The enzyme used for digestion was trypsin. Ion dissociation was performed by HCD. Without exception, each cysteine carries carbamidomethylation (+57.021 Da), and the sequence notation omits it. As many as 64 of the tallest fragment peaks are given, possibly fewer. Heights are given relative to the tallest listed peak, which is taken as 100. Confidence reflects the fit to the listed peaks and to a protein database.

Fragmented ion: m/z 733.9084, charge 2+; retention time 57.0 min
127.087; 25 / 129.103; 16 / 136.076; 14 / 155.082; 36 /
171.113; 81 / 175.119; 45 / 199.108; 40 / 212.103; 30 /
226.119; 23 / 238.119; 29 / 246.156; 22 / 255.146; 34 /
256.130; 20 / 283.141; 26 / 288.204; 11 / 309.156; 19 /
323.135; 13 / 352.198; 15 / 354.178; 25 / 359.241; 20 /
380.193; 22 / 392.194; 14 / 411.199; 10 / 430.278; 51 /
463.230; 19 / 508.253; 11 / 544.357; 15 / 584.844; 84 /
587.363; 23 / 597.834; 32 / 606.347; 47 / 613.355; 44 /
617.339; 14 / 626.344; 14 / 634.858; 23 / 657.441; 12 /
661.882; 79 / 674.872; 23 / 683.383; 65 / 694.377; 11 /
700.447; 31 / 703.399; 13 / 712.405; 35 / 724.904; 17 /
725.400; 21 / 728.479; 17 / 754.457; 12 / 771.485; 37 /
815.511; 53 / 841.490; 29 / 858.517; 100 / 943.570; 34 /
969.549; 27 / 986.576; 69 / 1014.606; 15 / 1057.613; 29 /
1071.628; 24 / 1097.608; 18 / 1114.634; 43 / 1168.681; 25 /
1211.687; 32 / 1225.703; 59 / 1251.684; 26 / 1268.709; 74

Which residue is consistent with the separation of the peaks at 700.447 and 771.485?
The gap equals 71.038 and corresponds to alanine (A), which has a residue mass of 71.037.

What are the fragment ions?
| m/z | ion |
|---|---|
| 127.087 | int. PG-CO |
| 155.082 | int. PG |
| 171.113 | a2 |
| 175.119 | y1 |
| 199.108 | b2 |
| 212.103 | int. GPG |
| 226.119 | int. PGA |
| 238.119 | b3-H2O |
| 246.156 | y2 |
| 256.130 | b3 |
| 283.141 | int. GPGA |
| 309.156 | int. PGPG |
| 354.178 | int. PGAQ |
| 359.241 | y3 |
| 380.193 | int. PGPGA |
| 392.194 | b5-H2O |
| 430.278 | y4 |
| 463.230 | b6-H2O |
| 508.253 | int. PGPGAQ |
| 587.363 | y5 |
| 597.834 | y12-NH3²⁺ |
| 606.347 | y12²⁺ |
| 626.344 | y13-NH3²⁺ |
| 634.858 | y13²⁺ |
| 674.872 | y14-NH3²⁺ |
| 683.383 | y14²⁺ |
| 700.447 | y6 |
| 724.904 | p-H2O²⁺ |
| 725.400 | p-NH3²⁺ |
| 754.457 | y7-NH3 |
| 771.485 | y7 |
| 841.490 | y8-NH3 |
| 858.517 | y8 |
| 969.549 | y9-NH3 |
| 986.576 | y9 |
| 1057.613 | y10 |
| 1097.608 | y11-NH3 |
| 1114.634 | y11 |
| 1211.687 | y12 |
| 1251.684 | y13-NH3 |
| 1268.709 | y13 |

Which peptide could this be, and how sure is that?
#1 TPGPGAQSALR[+0.9840]ALAR, 99%

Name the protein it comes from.
Small ribosomal subunit protein uS11 (RPS14, P62263), residues 107 to 121.

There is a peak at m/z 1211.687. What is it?
mz=1211.687; ion=y12; description=the last 12 residues (PGAQSALRALAR), charge 1+

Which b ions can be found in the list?
b2 and b3.

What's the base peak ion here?
That peak, m/z 858.517, is y8: the last 8 residues (SALRALAR), charge 1+.